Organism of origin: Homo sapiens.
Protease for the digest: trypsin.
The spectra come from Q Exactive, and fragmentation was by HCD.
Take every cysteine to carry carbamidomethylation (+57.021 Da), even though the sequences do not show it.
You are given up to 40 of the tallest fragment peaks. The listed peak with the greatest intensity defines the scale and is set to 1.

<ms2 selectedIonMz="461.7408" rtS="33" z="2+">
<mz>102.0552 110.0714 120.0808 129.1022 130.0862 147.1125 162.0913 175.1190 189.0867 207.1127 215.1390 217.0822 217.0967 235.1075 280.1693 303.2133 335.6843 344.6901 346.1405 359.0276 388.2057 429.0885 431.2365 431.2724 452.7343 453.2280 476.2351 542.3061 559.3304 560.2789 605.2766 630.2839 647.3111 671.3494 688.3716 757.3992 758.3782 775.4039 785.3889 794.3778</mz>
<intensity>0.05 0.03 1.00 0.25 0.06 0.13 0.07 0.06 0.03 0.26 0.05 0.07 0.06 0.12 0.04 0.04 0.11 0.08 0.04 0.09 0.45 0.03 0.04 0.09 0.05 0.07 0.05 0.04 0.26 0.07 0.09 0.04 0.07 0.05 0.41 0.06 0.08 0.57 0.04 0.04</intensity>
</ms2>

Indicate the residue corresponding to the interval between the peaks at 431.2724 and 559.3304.
A difference of 128.0580 is observed; it matches glutamine (Q), residue mass 128.0586.

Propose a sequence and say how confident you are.
FSEQQRK [99%]

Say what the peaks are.
102.06: imm(E) | 120.08: imm(F) | 129.10: y1-18 | 130.09: y1-17 | 147.11: y1 | 189.09: SE-28 internal | 207.11: a2 | 217.08: SE internal | 217.10: b2-18 | 235.11: b2 | 280.17: y4^2 | 303.21: y2 | 335.68: y5-18^2 | 344.69: y5^2 | 346.14: b3-18 | 388.21: y6^2 | 431.27: y3 | 452.73: parent-18^2 | 453.23: parent-17^2 | 542.31: y4-17 | 559.33: y4 | 671.35: y5-17 | 688.37: y5 | 757.40: y6-18 | 758.38: y6-17 | 775.40: y6